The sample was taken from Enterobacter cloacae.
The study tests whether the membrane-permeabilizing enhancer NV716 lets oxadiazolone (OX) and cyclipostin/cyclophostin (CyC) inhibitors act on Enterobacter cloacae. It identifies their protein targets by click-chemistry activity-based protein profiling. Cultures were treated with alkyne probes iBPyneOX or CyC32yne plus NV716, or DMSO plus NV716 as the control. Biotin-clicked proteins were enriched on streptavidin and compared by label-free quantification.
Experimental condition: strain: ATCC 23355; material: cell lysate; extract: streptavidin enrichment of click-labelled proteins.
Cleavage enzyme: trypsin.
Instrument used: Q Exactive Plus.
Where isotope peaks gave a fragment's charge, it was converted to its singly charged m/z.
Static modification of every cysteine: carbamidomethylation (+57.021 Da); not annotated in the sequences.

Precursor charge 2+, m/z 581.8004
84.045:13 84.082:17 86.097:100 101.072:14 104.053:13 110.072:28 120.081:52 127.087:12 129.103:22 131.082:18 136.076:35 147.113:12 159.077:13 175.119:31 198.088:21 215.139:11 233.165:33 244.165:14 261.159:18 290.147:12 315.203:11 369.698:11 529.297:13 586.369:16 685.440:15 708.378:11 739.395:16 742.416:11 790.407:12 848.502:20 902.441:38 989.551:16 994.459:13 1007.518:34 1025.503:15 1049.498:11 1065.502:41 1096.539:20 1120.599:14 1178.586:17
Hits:
1. IFCNVVDAPK | 0.99
PTMs: only the fixed ones | Formula: C52H83N13O15S | Precursor mass error: +0.9 ppm | Intensity explained: 42% | Bonds covered: 7 of 9 | Observed mass: 1161.586 Da | Order not fixed by the main ion series: N4-V5, V6-D7
Explained peaks:
84.045 13 unassigned
84.082 17 imm K-NH3
86.097 100 imm L/I
101.072 14 unassigned
104.053 13 unassigned
110.072 28 unassigned
120.081 52 imm F
127.087 12 unassigned
129.103 22 y1-H2O
131.082 18 unassigned
136.076 35 unassigned
147.113 12 y1
159.077 13 unassigned
175.119 31 unassigned
198.088 21 unassigned
215.139 11 unassigned
233.165 33 a2
244.165 14 y2
261.159 18 b2
290.147 12 unassigned
315.203 11 y3
369.698 11 unassigned
529.297 13 y5
586.369 16 unassigned
685.440 15 unassigned
708.378 11 unassigned
739.395 16 unassigned
742.416 11 y7
790.407 12 unassigned
848.502 20 unassigned
902.441 38 y8
989.551 16 unassigned
994.459 13 unassigned
1007.518 34 unassigned
1025.503 15 unassigned
1049.498 11 y9
1065.502 41 unassigned
1096.539 20 unassigned
1120.599 14 unassigned
1178.586 17 unassigned